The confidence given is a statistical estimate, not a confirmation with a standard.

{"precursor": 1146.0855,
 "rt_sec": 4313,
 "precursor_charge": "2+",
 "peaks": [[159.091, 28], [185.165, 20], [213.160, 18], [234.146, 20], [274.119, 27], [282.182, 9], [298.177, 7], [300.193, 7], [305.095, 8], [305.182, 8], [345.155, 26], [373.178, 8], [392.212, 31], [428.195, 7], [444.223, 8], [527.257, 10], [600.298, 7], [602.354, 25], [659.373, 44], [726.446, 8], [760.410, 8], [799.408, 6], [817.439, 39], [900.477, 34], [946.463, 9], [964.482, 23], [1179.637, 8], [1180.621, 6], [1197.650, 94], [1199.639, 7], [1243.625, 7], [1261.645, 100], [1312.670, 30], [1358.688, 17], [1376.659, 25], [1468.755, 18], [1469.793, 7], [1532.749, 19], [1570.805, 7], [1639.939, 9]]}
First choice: IVSWATTGVDPSIM[+15.9949]GTGPISASK [firm, 99%]
PTMs: oxidation on M14
Chemical formula: C100H163N25O34S
Monoisotopic mass: 2290.1515 Da
Precursor mass error: +2.2 ppm
Cleavages seen: 13 of 22
Assignments:
234.146: y2
305.182: y3
392.212: y4
602.354: y6
659.373: y7
760.410: y8
817.439: y9
964.482: y10
1261.645: y13
1376.659: y14
1532.749: y16
213.160: b2
300.193: b3
900.477: y10-CH4SO
946.463: y10-H2O
1197.650: y13-CH4SO
1243.625: y13-H2O
1312.670: y14-CH4SO
1358.688: y14-H2O
1468.755: y16-CH4SO
282.182: b3-H2O
185.165: a2
274.119: internal SW
298.177: internal PSI
345.155: internal SWA
444.223: internal VSWA
159.091: immonium W

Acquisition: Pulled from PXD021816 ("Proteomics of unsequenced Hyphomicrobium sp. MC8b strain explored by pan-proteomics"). In terms of species, the sample is from Hyphomicrobium sp. MC8b. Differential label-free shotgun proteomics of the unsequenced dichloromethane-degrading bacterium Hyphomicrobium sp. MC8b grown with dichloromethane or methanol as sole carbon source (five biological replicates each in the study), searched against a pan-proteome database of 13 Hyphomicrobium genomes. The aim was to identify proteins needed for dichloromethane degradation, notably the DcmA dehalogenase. The sample was digested using trypsin. The measurements were made on Q Exactive HF.